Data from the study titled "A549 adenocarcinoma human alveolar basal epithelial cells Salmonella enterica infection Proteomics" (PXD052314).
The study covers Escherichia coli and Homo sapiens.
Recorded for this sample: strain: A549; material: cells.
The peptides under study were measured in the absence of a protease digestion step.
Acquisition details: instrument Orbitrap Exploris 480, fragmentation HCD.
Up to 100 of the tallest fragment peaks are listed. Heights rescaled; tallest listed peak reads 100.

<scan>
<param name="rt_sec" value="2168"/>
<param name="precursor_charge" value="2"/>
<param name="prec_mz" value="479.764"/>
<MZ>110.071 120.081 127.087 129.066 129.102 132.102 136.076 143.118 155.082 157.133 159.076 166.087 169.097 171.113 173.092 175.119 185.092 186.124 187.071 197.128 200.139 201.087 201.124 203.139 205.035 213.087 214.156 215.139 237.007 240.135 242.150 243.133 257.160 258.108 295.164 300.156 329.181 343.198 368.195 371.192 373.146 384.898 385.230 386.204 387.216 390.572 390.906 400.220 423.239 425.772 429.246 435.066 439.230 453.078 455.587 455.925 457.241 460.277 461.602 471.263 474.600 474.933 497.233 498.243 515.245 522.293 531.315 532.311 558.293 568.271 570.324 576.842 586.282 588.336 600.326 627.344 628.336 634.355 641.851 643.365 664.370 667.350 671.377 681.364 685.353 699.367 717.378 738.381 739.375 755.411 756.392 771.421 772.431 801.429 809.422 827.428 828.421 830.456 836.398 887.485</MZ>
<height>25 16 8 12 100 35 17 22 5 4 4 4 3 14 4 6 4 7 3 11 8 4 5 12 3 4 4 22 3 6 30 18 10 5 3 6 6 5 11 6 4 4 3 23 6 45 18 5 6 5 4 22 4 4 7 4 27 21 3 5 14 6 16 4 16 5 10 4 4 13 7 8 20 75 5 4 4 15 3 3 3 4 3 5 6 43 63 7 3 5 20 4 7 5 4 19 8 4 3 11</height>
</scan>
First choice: AGLEGAKEAL - near certain, 99%
Elemental formula: C41H71N11O15 | Theoretical neutral mass: 957.5131 Da | Explained intensity: 39% | Bonds covered: 9 of 9 | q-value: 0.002 | Stretches of unproven order: none
Fragment matches: 132.102 is y1, 203.139 is y2, 460.277 is y4, 531.315 is y5, 588.336 is y6, 717.378 is y7, 830.456 is y8, 887.485 is y9, 129.066 is b2, 242.150 is b3, 371.192 is b4, 627.344 is b7, 756.392 is b8, 827.428 is b9, 570.324 is y6-H2O, 699.367 is y7-H2O, 738.381 is b8-H2O, 809.422 is b9-H2O, 214.156 is a3, 343.198 is a4, 257.160 is internal-GAK, 258.108 is internal-EGA, 300.156 is internal-GLE, 329.181 is internal-AKE, 386.204 is internal-EGAK, 400.220 is internal-AKEA